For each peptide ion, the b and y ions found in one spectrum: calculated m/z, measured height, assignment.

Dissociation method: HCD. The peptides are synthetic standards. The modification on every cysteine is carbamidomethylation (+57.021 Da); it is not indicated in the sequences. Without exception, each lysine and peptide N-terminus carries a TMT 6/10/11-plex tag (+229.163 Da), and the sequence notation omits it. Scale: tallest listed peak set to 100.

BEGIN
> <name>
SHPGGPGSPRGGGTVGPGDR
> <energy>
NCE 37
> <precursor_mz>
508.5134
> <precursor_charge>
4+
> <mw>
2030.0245
Product m/z	norm. int.	ion
175.1190	21.0	y_1
222.6137	7.0	y_4++
227.6342	6.0	b_2++
304.6713	15.0	b_4++
317.2022	32.0	b_1
333.1821	7.0	b_5++
347.1674	3.0	y_3
444.2201	3.0	y_4
454.2611	97.0	b_2
456.2322	4.0	y_15+++
501.2416	15.0	y_5
526.5975	31.0	y_18+++
563.2916	9.0	y_12++
600.3100	3.0	y_6
606.8076	6.0	y_13++
608.3354	3.0	b_4
635.3184	22.0	y_14++
665.3568	5.0	b_5
683.8447	39.0	y_15++
712.3555	54.0	y_16++
716.3682	3.0	b_14++
740.8662	100.0	y_17++
789.3926	10.0	y_18++
794.4131	3.0	b_16++
872.4221	4.0	y_10
END

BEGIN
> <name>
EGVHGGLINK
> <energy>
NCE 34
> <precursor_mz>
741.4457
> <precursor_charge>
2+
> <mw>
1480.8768
Product m/z	norm. int.	ion
359.2128	36.0	b_1
376.2757	22.0	y_1
416.2343	40.0	b_2
440.2479	14.0	b_7++
484.2979	21.0	y_7++
490.3187	58.0	y_2
515.3027	82.0	b_3
603.4027	24.0	y_3
652.3616	48.0	b_4
709.3831	48.0	b_5
830.5297	100.0	y_6
879.4886	39.0	b_7
967.5886	95.0	y_7
992.5726	18.0	b_8
1123.6785	17.0	y_9
END

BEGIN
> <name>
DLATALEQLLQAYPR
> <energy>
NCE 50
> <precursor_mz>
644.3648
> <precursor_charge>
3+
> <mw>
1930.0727
Product m/z	norm. int.	ion
175.1190	42.0	y_1
272.1717	51.0	y_2
345.1971	81.0	b_1
435.2350	16.0	y_3
458.2812	75.0	b_2
506.2722	21.0	y_4
529.3184	93.0	b_3
630.3660	100.0	b_4
634.3307	20.0	y_5
701.4031	98.0	b_5
747.4148	23.0	y_6
814.4872	25.0	b_6
860.4988	9.0	y_7
943.5298	13.0	b_7
988.5574	2.0	y_8
END

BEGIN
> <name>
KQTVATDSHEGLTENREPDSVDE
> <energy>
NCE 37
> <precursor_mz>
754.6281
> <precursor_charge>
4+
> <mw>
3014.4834
Product m/z	norm. int.	ion
148.0604	10.0	y_1
263.0874	19.0	y_2
294.2177	3.0	b_1++
358.2470	3.0	b_2++
408.7708	8.0	b_3++
458.3050	12.0	b_4++
476.2733	13.0	b_9+++
493.8236	13.0	b_5++
519.2875	28.0	b_10+++
538.2947	36.0	b_11+++
544.3474	5.0	b_6++
575.9894	6.0	b_12+++
601.8609	100.0	b_7++
609.6719	4.0	b_13+++
645.3769	77.0	b_8++
652.6862	2.0	b_14+++
661.2675	3.0	y_6
713.9064	11.0	b_9++
742.7341	5.0	b_16+++
778.4277	11.0	b_10++
785.7484	6.0	b_17+++
806.9384	7.0	b_11++
856.4416	21.0	b_19+++
863.4804	3.0	b_12++
885.4523	10.0	b_20+++
956.8174	4.0	b_22+++
1060.4541	4.0	y_9
1189.4967	4.0	y_10
1202.7145	4.0	b_7
1289.7466	3.0	b_8
1290.5444	10.0	y_11
1460.6499	8.0	y_13
END

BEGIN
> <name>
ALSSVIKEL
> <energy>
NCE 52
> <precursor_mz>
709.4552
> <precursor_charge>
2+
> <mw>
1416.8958
Product m/z	norm. int.	ion
301.2073	100.0	b_1
414.2914	49.0	b_2
501.3234	52.0	b_3
559.3552	2.0	y_8++
579.3865	2.0	b_7++
588.3555	71.0	b_4
618.4024	13.0	y_3
687.4238	22.0	b_5
731.4865	3.0	y_4
800.5079	4.0	b_6
917.5869	2.0	y_6
END

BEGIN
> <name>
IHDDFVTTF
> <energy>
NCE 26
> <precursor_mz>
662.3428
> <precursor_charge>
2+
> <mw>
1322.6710
Product m/z	norm. int.	ion
166.0863	11.0	y_1
267.1339	34.0	y_2
343.2543	4.0	b_1
355.6872	18.0	b_4++
368.1816	12.0	y_3
429.2214	82.0	b_5++
478.7556	62.0	b_6++
529.2794	37.0	b_7++
579.8033	13.0	b_8++
595.3401	6.0	b_3
710.3671	24.0	b_4
857.4355	53.0	b_5
956.5039	100.0	b_6
1057.5516	31.0	b_7
END

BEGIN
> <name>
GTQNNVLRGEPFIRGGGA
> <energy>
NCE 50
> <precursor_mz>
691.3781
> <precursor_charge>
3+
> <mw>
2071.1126
Product m/z	norm. int.	ion
147.0764	65.0	y_2
204.0979	9.0	y_3
261.1194	12.0	y_4
287.1917	49.0	b_1
388.2393	87.0	b_2
417.2205	27.0	y_5
516.2979	100.0	b_3
530.3045	16.0	y_6
556.8223	8.0	b_8++
585.3331	14.0	b_9++
630.3409	89.0	b_4
649.8544	28.0	b_10++
677.3729	13.0	y_7
698.3807	12.0	b_11++
744.3838	81.0	b_5
771.9149	3.0	b_12++
774.4257	57.0	y_8
843.4522	17.0	b_6
956.5363	5.0	b_7
960.4897	15.0	y_10
1116.5908	6.0	y_11
END

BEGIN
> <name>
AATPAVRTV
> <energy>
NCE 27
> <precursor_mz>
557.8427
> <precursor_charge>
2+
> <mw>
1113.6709
Product m/z	norm. int.	ion
219.1339	17.0	y_2
301.2073	30.0	b_1
372.2444	23.0	b_2
375.2350	3.0	y_3
448.7794	100.0	b_7++
473.2921	35.0	b_3
499.3032	39.0	b_8++
641.3820	27.0	b_5
642.3933	29.0	y_6
740.4504	12.0	b_6
743.4410	9.0	y_7
814.4781	15.0	y_8
END

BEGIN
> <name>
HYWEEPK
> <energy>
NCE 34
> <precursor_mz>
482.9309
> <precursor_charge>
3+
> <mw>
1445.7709
Product m/z	norm. int.	ion
184.1182	1.0	b_1++
237.1679	31.0	y_2++
265.6499	3.0	b_2++
358.6895	26.0	b_3++
367.2291	35.0	b_1
376.2757	31.0	y_1
423.2108	32.0	b_4++
473.3285	100.0	y_2
487.7321	9.0	b_5++
530.2924	46.0	b_2
602.3711	9.0	y_3
716.3718	13.0	b_3
731.4137	9.0	y_4
845.4144	9.0	b_4
974.4570	3.0	b_5
END

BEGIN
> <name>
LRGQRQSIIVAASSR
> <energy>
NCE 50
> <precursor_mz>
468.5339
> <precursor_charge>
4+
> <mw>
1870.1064
Product m/z	norm. int.	ion
175.1190	100.0	y_1
250.1813	8.0	b_2++
262.1510	15.0	y_2
278.6920	6.0	b_3++
280.8504	10.0	b_5+++
323.5366	11.0	b_6+++
342.7213	12.0	b_4++
343.2543	14.0	b_1
349.1830	28.0	y_3
352.5472	27.0	b_7+++
420.2201	49.0	y_4
420.7719	43.0	b_5++
427.9366	7.0	b_9+++
484.8012	12.0	b_6++
491.2572	81.0	y_5
528.3172	25.0	b_7++
556.3768	7.0	b_3
584.8593	13.0	b_8++
590.3256	38.0	y_6
641.4012	8.0	b_9++
684.4354	8.0	b_4
703.4097	7.0	y_7
END

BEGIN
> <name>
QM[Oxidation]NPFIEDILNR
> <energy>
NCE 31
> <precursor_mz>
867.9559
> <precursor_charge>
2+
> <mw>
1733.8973
Product m/z	norm. int.	ion
175.1190	22.2	y_1
358.2288	33.3	b_1
402.2459	5.6	y_3
505.2642	11.1	b_2
515.3300	100.0	y_4
619.3071	22.2	b_3
630.3569	16.7	y_5
759.3995	5.6	y_6
863.4283	11.1	b_5
976.5123	11.1	b_6
1105.5549	11.1	b_7
1116.6047	38.9	y_9
1220.5819	38.9	b_8
1230.6477	16.7	y_10
1377.6831	11.1	y_11
1560.7930	5.6	b_11
END

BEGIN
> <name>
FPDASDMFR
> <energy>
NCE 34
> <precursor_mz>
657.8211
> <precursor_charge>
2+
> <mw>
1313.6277
Product m/z	norm. int.	ion
175.1190	42.0	y_1
322.1874	5.0	y_2
377.2386	100.0	b_1
453.2278	92.0	y_3
469.7055	4.0	y_8++
474.2914	1.0	b_2
568.2548	3.0	y_4
589.3184	60.0	b_3
655.2868	4.0	y_5
660.3555	7.0	b_4
726.3239	70.0	y_6
747.3875	4.0	b_5
841.3509	5.0	y_7
862.4144	62.0	b_6
938.4036	78.0	y_8
993.4549	17.0	b_7
1140.5233	9.0	b_8
END

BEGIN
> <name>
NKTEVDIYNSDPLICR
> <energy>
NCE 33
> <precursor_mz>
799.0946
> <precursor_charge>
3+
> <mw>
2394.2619
Product m/z	norm. int.	ion
175.1190	7.0	y_1
329.6889	2.0	y_5++
335.1496	3.0	y_2
351.2392	2.0	b_2++
401.7630	3.0	b_3++
448.2337	3.0	y_3
466.2843	19.0	b_4++
515.8185	7.0	b_5++
573.3320	100.0	b_6++
629.8740	26.0	b_7++
658.3705	95.0	y_5
711.4056	13.0	b_8++
768.4271	11.0	b_9++
773.3975	2.0	y_6
811.9431	3.0	b_10++
860.4294	9.0	y_7
869.4566	47.0	b_11++
917.9830	2.0	b_12++
931.5613	2.0	b_4
974.4724	10.0	y_8
1111.0824	3.0	b_15++
1137.5358	10.0	y_9
1145.6566	6.0	b_6
1250.6198	7.0	y_10
1258.7407	2.0	b_7
1365.6467	2.0	y_11
END